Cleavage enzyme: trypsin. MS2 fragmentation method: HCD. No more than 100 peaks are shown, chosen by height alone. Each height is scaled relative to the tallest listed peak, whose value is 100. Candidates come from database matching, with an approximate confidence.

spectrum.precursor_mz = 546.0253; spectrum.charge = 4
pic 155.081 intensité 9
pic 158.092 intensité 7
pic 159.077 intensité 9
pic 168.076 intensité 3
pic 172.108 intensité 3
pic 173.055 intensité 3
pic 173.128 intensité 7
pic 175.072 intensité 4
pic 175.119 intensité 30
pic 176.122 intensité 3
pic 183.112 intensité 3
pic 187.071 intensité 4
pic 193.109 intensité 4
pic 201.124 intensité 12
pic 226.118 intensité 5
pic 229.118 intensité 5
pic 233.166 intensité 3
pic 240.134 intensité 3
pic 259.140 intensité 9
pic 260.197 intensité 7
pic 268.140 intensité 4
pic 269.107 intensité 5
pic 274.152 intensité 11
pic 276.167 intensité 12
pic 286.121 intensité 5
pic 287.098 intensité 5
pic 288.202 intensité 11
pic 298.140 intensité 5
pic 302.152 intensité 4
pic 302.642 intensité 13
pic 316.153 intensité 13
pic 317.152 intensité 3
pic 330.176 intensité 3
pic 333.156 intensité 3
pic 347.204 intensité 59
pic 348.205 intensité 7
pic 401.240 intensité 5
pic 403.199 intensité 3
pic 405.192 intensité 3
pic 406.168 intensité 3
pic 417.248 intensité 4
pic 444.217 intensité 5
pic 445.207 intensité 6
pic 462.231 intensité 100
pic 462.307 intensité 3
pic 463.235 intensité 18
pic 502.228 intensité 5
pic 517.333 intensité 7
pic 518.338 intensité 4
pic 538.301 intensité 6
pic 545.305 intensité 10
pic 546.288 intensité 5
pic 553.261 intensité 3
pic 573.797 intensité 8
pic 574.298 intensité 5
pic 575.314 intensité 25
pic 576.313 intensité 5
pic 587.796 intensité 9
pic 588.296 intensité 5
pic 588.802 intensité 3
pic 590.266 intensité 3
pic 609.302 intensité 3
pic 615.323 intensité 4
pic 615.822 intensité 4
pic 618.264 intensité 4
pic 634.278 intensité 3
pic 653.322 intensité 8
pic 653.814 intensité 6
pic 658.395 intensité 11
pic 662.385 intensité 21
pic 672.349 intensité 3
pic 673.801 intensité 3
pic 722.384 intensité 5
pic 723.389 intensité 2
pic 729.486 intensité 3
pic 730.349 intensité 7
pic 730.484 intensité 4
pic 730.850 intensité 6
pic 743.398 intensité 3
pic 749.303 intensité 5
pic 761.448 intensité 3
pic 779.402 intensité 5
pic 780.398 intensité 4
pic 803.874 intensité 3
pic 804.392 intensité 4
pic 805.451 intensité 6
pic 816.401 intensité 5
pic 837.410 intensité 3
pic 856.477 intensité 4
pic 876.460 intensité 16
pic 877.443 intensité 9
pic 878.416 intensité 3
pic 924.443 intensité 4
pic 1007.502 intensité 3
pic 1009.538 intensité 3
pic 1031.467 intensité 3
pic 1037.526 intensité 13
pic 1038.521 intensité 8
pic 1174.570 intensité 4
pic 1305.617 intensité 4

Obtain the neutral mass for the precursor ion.
Evaluating 4 × (m/z − 1.00728) gives 2180.072 Da.

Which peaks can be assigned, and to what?
y4 at 462.231 | y3 at 347.204 | y1 at 175.119 | y5 at 575.314 | y4 isotope at 463.235 | y8 at 876.460 | b3 at 316.153 | b9 at 1037.526 | b2 at 201.124 | y2 at 276.167 | internal-DA-CO at 159.077 | internal-PG at 155.081 | y2-NH3 at 259.140 | b10++ at 587.796 | b9 isotope at 1038.521 | b11++ at 653.322 | a2 at 173.128 | y1-NH3 at 158.092 | y3 isotope at 348.205 | b13++ at 730.349 | b13++ isotope at 730.850 | y4-NH3 at 445.207 | internal-HM at 269.107 | y5 isotope at 576.313 | b10++ isotope at 588.296 | y7 at 779.402 | b3-H2O at 298.140 | internal-DI at 229.118 | internal-MPG at 286.121 | y6 at 722.384 | y4-H2O at 444.217 | b11 at 1305.617 | b10 at 1174.570 | internal-PGF at 302.152 | internal-DA at 187.071 | b2-H2O at 183.112 | y1 isotope at 176.122 | internal-HHM at 406.168 | y9 at 1007.502 | y3-NH3 at 330.176 | b6 at 672.349 | a9 at 1009.538 | b10++ 2nd isotope at 588.802 | b14++ at 803.874 | y6 isotope at 723.389

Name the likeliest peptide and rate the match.
LSDIKDVEHHMPGFLDATR, 0.99

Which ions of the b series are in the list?
b2, b3, b6, b9, b10, b11, b13 and b14.

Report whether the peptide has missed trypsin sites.
Cleavage was missed after K5, for a total of 1.

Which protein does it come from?
Inorganic pyrophosphatase (EmuJ_000487400, A0A068Y611), residues 169 to 187.

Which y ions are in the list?
y1, y2, y3, y4, y5, y6, y7, y8 and y9.